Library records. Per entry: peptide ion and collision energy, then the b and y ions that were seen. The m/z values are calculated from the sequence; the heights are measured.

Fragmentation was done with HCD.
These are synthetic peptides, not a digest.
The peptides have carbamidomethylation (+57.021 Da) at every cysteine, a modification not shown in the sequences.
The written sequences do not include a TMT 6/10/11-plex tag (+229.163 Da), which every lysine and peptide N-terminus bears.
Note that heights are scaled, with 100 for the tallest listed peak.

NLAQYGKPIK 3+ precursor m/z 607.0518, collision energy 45
344.213  88 = b1
376.276  74 = y1
457.297  51 = b2
472.339  3 = y4^2+
489.360  12 = y2
500.850  5 = y5^2+
528.334  50 = b3
582.381  6 = y6^2+
586.413  100 = y3
617.371  10 = b7^2+
646.411  2 = y7^2+
656.393  41 = b4
681.929  4 = y8^2+
738.471  2 = y9^2+
819.456  13 = b5
876.478  17 = b6
943.670  2 = y4
1000.692  4 = y5
1163.755  4 = y6
1291.814  1 = y7

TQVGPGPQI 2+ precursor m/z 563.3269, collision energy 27
132.102  2 = y1
260.160  2 = y2
357.213  40 = y3
414.235  4 = y4
459.276  16 = b2
511.287  35 = y5
558.345  55 = b3
568.309  26 = y6
615.366  93 = b4
667.377  3 = y7
712.419  3 = b5
769.441  100 = b6
994.552  11 = b8

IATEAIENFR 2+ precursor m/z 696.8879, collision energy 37
175.119  51 = y1
322.187  15 = y2
343.254  61 = b1
414.291  35 = b2
436.230  44 = y3
515.339  19 = b3
565.273  8 = y4
644.382  57 = b4
678.357  9 = y5
715.419  100 = b5
749.394  39 = y6
828.503  36 = b6
878.437  14 = y7
957.545  30 = b7
979.484  26 = y8
1050.521  74 = y9
1071.588  16 = b8

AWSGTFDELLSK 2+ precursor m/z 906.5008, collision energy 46
301.207  100 = b1
376.276  33 = y1
463.308  32 = y2
487.287  31 = b2
574.319  19 = b3
576.392  16 = y3
631.340  16 = b4
689.476  6 = y4
732.388  14 = b5
818.518  10 = y5
879.456  4 = b6
933.545  2 = y6
994.483  29 = b7
1123.526  13 = b8
1236.610  2 = b9

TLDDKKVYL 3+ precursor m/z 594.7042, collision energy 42
132.102  2 = y1
295.165  10 = y2
331.218  66 = b1
444.302  27 = b2
516.310  16 = b5^2+
554.878  75 = y5^2+
559.329  100 = b3
612.392  43 = y6^2+
669.905  15 = y7^2+
674.356  91 = b4
694.939  3 = b6^2+
726.447  16 = y8^2+
751.492  16 = y4
1031.614  3 = b5

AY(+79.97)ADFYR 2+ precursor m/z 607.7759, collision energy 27
175.119  55 = y1
301.207  7 = b1
338.182  12 = y2
485.251  100 = y3
544.237  6 = b2
600.278  18 = y4
615.274  4 = b3
730.301  84 = b4
877.369  13 = b5

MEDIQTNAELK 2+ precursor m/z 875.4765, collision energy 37
361.211  28 = b1
376.276  47 = y1
489.360  31 = y2
490.253  19 = b2
605.280  100 = b3
618.402  13 = y3
689.440  13 = y4
718.364  24 = b4
803.482  13 = y5
846.423  25 = b5
904.530  18 = y6
947.471  9 = b6
1032.589  11 = y7
1061.513  13 = b7
1132.551  11 = b8
1145.673  12 = y8
1260.700  6 = y9
1261.593  14 = b9
1374.677  5 = b10
1389.742  4 = y10

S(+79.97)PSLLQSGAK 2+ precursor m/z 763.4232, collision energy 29
376.276  39 = y1
397.169  100 = b1
447.313  7 = y2
504.334  16 = y3
565.343  5 = y9^2+
591.366  30 = y4
694.337  3 = b4
719.425  29 = y5
807.422  8 = b5
832.509  23 = y6
935.480  5 = b6
945.593  8 = y7
1032.625  3 = y8
1129.678  72 = y9
1150.571  4 = b9